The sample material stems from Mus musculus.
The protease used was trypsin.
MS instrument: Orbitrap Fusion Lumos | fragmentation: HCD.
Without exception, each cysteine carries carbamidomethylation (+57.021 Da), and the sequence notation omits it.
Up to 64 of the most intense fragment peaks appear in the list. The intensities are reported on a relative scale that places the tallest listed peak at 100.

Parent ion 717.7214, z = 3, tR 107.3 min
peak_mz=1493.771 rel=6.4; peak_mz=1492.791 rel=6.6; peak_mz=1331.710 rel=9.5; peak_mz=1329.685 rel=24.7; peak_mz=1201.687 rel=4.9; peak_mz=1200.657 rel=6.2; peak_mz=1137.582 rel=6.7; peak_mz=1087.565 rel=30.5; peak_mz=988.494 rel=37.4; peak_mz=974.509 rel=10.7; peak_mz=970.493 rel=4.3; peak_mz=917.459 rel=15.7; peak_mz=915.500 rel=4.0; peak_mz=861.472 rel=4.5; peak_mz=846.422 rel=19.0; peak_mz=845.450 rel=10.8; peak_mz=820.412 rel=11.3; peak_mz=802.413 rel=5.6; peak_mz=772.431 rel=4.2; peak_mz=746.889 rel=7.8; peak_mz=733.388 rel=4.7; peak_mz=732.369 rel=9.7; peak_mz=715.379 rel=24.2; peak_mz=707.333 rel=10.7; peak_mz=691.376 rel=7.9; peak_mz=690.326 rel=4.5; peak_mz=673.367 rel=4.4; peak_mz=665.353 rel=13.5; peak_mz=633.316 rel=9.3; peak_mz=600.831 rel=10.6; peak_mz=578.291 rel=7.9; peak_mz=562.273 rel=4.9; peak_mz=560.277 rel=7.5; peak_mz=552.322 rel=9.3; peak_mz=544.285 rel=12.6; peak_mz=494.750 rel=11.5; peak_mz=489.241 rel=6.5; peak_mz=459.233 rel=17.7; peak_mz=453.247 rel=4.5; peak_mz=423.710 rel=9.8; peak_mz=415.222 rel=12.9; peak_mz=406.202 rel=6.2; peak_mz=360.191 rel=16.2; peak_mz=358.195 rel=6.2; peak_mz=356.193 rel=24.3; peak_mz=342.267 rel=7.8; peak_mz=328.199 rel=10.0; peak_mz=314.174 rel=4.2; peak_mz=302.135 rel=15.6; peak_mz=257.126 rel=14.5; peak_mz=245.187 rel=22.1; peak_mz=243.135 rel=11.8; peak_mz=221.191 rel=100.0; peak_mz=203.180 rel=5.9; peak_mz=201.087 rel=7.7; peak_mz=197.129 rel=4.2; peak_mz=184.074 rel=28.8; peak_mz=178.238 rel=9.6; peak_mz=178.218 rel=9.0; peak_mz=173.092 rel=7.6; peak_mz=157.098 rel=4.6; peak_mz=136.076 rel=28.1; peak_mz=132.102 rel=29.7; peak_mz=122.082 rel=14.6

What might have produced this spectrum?
  VGAGAPVYMAAVLEYLTAEIL [very high]

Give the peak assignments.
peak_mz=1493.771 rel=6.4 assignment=n/a; peak_mz=1492.791 rel=6.6 assignment=n/a; peak_mz=1331.710 rel=9.5 assignment=n/a; peak_mz=1329.685 rel=24.7 assignment=b14; peak_mz=1201.687 rel=4.9 assignment=n/a; peak_mz=1200.657 rel=6.2 assignment=b13; peak_mz=1137.582 rel=6.7 assignment=n/a; peak_mz=1087.565 rel=30.5 assignment=b12; peak_mz=988.494 rel=37.4 assignment=b11; peak_mz=974.509 rel=10.7 assignment=n/a; peak_mz=970.493 rel=4.3 assignment=b11-H2O; peak_mz=917.459 rel=15.7 assignment=b10; peak_mz=915.500 rel=4.0 assignment=n/a; peak_mz=861.472 rel=4.5 assignment=n/a; peak_mz=846.422 rel=19.0 assignment=b9; peak_mz=845.450 rel=10.8 assignment=n/a; peak_mz=820.412 rel=11.3 assignment=n/a; peak_mz=802.413 rel=5.6 assignment=n/a; peak_mz=772.431 rel=4.2 assignment=n/a; peak_mz=746.889 rel=7.8 assignment=n/a; peak_mz=733.388 rel=4.7 assignment=n/a; peak_mz=732.369 rel=9.7 assignment=n/a; peak_mz=715.379 rel=24.2 assignment=b8; peak_mz=707.333 rel=10.7 assignment=n/a; peak_mz=691.376 rel=7.9 assignment=n/a; peak_mz=690.326 rel=4.5 assignment=n/a; peak_mz=673.367 rel=4.4 assignment=n/a; peak_mz=665.353 rel=13.5 assignment=n/a; peak_mz=633.316 rel=9.3 assignment=n/a; peak_mz=600.831 rel=10.6 assignment=n/a; peak_mz=578.291 rel=7.9 assignment=n/a; peak_mz=562.273 rel=4.9 assignment=internal PVYMA; peak_mz=560.277 rel=7.5 assignment=n/a; peak_mz=552.322 rel=9.3 assignment=b7; peak_mz=544.285 rel=12.6 assignment=n/a; peak_mz=494.750 rel=11.5 assignment=n/a; peak_mz=489.241 rel=6.5 assignment=n/a; peak_mz=459.233 rel=17.7 assignment=n/a; peak_mz=453.247 rel=4.5 assignment=b6; peak_mz=423.710 rel=9.8 assignment=n/a; peak_mz=415.222 rel=12.9 assignment=internal LTAE; peak_mz=406.202 rel=6.2 assignment=internal LEY; peak_mz=360.191 rel=16.2 assignment=internal PVY; peak_mz=358.195 rel=6.2 assignment=n/a; peak_mz=356.193 rel=24.3 assignment=b5; peak_mz=342.267 rel=7.8 assignment=n/a; peak_mz=328.199 rel=10.0 assignment=a5; peak_mz=314.174 rel=4.2 assignment=internal AEI; peak_mz=302.135 rel=15.6 assignment=internal TAE; peak_mz=257.126 rel=14.5 assignment=internal GAGA; peak_mz=245.187 rel=22.1 assignment=y2; peak_mz=243.135 rel=11.8 assignment=n/a; peak_mz=221.191 rel=100.0 assignment=n/a; peak_mz=203.180 rel=5.9 assignment=n/a; peak_mz=201.087 rel=7.7 assignment=n/a; peak_mz=197.129 rel=4.2 assignment=n/a; peak_mz=184.074 rel=28.8 assignment=n/a; peak_mz=178.238 rel=9.6 assignment=n/a; peak_mz=178.218 rel=9.0 assignment=n/a; peak_mz=173.092 rel=7.6 assignment=n/a; peak_mz=157.098 rel=4.6 assignment=b2; peak_mz=136.076 rel=28.1 assignment=imm Y; peak_mz=132.102 rel=29.7 assignment=y1; peak_mz=122.082 rel=14.6 assignment=n/a